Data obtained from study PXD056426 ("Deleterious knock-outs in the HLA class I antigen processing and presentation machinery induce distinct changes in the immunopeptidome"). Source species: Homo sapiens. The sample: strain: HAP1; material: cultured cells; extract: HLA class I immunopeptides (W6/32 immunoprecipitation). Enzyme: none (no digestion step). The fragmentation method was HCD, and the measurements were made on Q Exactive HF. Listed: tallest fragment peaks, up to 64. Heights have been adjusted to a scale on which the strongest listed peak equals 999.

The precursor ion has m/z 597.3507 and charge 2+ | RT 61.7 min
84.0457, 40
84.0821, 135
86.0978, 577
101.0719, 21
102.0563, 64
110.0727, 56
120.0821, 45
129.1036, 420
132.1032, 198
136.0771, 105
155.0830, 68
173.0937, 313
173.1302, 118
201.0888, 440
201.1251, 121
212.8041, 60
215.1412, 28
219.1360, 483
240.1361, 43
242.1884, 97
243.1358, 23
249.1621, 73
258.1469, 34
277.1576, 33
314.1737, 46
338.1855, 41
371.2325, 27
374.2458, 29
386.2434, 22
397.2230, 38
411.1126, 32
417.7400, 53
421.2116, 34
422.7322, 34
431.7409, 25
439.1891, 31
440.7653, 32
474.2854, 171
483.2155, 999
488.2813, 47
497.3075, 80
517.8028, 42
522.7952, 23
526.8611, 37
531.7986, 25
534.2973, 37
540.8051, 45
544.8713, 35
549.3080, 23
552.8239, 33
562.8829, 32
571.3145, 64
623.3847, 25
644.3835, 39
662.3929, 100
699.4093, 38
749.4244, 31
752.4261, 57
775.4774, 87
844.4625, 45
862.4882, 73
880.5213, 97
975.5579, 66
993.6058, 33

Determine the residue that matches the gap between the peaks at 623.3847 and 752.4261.
The peaks are 129.0414 apart, matching glutamate (E) with residue mass 129.0426.

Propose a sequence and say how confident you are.
AELKEKYISL (prob. 99%)

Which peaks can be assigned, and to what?
imm(E-H2O) at 84.0457, imm(K-NH3) at 84.0821, imm(L/I) at 86.0978, imm(E) at 102.0563, y1 at 132.1032, imm(Y) at 136.0771, a2 at 173.0937, b2 at 201.0888, y2-H2O at 201.1251, int(EL-CO) at 215.1412, y2 at 219.1360, int(KE-H2O) at 240.1361, int(LK) at 242.1884, int(EL) at 243.1358, int(KE) at 258.1469, b5-H2O++ at 277.1576, b3 at 314.1737, int(ELK) at 371.2325, int(KEK) at 386.2434, int(EKY) at 421.2116, b7-H2O++ at 422.7322, b7++ at 431.7409, y7++ at 440.7653, b8++ at 488.2813, y8++ at 497.3075, b9-H2O++ at 522.7952, b9++ at 531.7986, int(EKYI) at 534.2973, int(KEKY) at 549.3080, y9-H2O++ at 552.8239, b5 at 571.3145, y5 at 623.3847, b6 at 699.4093, y6 at 752.4261, b7-H2O at 844.4625, y7 at 880.5213, b8 at 975.5579, y8 at 993.6058

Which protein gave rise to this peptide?
GRIP and coiled-coil domain-containing protein 1 (GCC1, Q96CN9), residues 525 to 534.

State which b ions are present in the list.
b2, b3, b5, b6, b7, b8 and b9.